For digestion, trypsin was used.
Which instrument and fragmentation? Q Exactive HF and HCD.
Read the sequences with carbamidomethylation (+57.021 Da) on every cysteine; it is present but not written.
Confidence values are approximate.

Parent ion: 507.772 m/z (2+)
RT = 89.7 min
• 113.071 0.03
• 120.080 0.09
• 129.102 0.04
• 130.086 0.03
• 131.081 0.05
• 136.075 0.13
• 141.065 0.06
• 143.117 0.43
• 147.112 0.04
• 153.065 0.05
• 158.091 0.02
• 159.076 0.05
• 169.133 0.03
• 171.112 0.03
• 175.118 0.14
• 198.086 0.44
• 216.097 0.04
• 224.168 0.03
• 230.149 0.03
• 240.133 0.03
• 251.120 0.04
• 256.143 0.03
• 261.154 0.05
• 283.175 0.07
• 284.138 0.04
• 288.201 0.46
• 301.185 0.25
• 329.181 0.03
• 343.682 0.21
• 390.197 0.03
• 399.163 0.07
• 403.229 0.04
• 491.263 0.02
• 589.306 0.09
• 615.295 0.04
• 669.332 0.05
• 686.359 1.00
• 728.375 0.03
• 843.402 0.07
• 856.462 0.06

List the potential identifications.
* ASGIPWDLR (prob. 0.99)

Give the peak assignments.
131.08 → a2
141.07 → b2-H2O
143.12 → int(GI-CO)
158.09 → y1-NH3
159.08 → b2
171.11 → int(GI)
175.12 → y1
198.09 → b3-H2O
216.10 → b3
256.14 → int(PW-CO)
284.14 → int(PW)
288.20 → y2
301.19 → a4
329.18 → b4
343.68 → y5 2+
399.16 → int(PWD)
403.23 → y3
589.31 → y4
669.33 → y5-NH3
686.36 → y5
856.46 → y7

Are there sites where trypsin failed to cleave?
None.

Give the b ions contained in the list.
b2, b3 and b4.

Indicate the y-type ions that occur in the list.
y1, y2, y3, y4, y5 and y7.

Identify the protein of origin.
NAD(P)H-quinone oxidoreductase subunit H, chloroplastic (ndhH, P56753, Arabidopsis thaliana), residues 226 to 234.